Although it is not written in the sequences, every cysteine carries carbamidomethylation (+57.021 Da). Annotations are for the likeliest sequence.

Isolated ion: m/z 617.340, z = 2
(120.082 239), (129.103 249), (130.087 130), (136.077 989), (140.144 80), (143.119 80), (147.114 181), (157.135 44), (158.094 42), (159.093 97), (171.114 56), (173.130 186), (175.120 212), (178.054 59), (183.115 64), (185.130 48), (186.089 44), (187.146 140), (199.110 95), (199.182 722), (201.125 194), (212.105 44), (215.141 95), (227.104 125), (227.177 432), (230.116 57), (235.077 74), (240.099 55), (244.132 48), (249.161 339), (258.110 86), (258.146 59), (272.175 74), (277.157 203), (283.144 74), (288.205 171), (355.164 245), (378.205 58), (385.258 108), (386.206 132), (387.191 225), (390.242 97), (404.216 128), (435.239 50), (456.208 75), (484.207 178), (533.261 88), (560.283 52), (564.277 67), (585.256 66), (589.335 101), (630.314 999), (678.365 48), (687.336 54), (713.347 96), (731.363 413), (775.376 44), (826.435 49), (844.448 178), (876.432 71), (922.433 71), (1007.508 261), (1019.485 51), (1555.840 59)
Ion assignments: 630.314 y5, 136.077 immonium Y, 199.182 a2, 227.177 b2, 731.363 y6, 249.161 LY-CO internal, 1007.508 y8, 129.103 y1-H2O, 355.164 PEQ internal, 387.191 y3-NH3, 277.157 LY internal, 147.114 y1, 844.448 y7, 484.207 PEQE internal, 187.146 LT-CO internal, 386.206 y3-H2O, 130.087 y1-NH3, 404.216 y3, 227.104 PE internal, 390.242 b3, 713.347 y6-H2O, 199.110 TP internal, 215.141 LT internal, 533.261 y4, 258.110 EQ internal, 258.146 y2-H2O, 378.205 YLT internal, 230.116 EQ-CO internal, 171.114 TP-CO internal, 240.099 EQ-H2O internal, 826.435 y7-H2O
Peptide candidates:
  ILYLTPEQEK - secure
Molecular formula: C57H92N12O18; Monoisotopic mass: 1232.6653 Da; Bond coverage: 7 of 9; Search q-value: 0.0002; Species: Homo sapiens; Residues whose order the peaks leave open: Q8-E9

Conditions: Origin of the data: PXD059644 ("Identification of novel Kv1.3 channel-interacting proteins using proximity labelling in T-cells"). The sample was obtained from Homo sapiens. Sample conditions: strain: Jurkat clone E6-1; material: cells; medium: RPMI-1640 with 10% FBS. Protease used: trypsin. Data were collected on Q Exactive. Multiply charged fragments may be listed at their singly charged m/z, since the data were charge-deconvoluted.